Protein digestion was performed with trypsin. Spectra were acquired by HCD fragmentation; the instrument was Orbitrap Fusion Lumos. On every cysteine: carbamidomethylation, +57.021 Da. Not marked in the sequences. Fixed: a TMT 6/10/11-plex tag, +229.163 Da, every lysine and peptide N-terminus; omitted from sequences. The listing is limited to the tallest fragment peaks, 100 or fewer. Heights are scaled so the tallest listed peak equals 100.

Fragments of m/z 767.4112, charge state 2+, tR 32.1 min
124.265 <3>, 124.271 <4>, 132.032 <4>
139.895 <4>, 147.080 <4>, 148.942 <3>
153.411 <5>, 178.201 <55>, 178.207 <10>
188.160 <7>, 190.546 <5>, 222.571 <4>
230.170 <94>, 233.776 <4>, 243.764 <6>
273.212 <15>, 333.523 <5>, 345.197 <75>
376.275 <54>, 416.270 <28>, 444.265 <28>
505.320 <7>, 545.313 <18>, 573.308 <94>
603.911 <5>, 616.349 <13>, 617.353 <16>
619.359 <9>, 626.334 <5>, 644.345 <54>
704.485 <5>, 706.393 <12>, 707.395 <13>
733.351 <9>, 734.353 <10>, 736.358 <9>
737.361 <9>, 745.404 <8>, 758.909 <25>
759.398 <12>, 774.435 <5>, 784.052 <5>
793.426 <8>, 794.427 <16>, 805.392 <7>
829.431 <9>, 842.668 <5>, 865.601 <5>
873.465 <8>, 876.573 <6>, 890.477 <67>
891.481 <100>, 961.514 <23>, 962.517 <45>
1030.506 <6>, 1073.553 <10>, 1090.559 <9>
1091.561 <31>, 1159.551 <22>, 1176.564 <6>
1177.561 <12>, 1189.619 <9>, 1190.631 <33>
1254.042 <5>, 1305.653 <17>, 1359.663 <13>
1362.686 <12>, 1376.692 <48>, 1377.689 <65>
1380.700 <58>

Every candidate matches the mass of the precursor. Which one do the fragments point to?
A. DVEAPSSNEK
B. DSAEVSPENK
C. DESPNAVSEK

A (DVEAPSSNEK). How many b and y ions does each candidate match? 13 for A, 4 for B and 4 for C.

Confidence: 99%
Annotation:
- 230.170: intact tag
- 345.197: b1
- 376.275: y1
- 416.270: a2
- 444.265: b2
- 505.320: y2
- 545.313: a3
- 573.308: b3
- 616.349: a4
- 619.359: y3
- 626.334: b4-H2O
- 644.345: b4
- 706.393: y4
- 793.426: y5
- 890.477: y6
- 961.514: y7
- 1090.559: y8
- 1189.619: y9